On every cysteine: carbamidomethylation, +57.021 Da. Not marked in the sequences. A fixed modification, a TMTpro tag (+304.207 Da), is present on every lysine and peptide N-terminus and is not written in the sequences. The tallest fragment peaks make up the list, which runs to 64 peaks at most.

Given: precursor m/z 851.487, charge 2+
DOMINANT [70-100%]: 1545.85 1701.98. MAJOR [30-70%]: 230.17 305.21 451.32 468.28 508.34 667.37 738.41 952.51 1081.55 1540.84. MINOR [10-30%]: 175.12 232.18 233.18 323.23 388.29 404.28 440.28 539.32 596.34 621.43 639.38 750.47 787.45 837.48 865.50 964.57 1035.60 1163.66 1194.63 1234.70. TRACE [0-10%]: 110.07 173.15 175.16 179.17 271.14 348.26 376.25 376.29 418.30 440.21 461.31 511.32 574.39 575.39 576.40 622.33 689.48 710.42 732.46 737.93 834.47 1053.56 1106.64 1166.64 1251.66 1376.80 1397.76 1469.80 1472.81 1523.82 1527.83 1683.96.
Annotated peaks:
451.32  y1 +K
508.34  y2 +G
621.43  y3 +L
750.47  y4 +E
865.50  y5 +D
964.57  y6 +V
1035.60  y7 +A
1106.64  y8 +A
1163.66  y9 +G
1234.70  y10 +A
468.28  b1 +Y
539.32  b2 +A
596.34  b3 +G
667.37  b4 +A
738.41  b5 +A
837.48  b6 +V
952.51  b7 +D
1081.55  b8 +E
1194.63  b9 +L
1251.66  b10 +G
732.46  y4-H2O
440.28  a1
511.32  a2
639.38  a4
710.42  a5
1053.56  a8
1166.64  a9
1701.98  precursor
271.14  int(AGAA)
305.21  cleaved tag
Peptide matches:
#1 YAGAAVDELGK | 0.99
Chemical formula: C64[13C]14H126N14[15N]4O23
Monoisotopic mass: 1700.9594 Da
Intensity explained: 66%
Cleavages seen: 10 of 10
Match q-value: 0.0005
Cleavage: one end was not made by the enzyme
Order taken from the database: none

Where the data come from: Taxon: Homo sapiens. Digestion protease: trypsin. Instrument used: Q Exactive HF-X. Charge deconvolution was applied to those fragments whose charge was readable.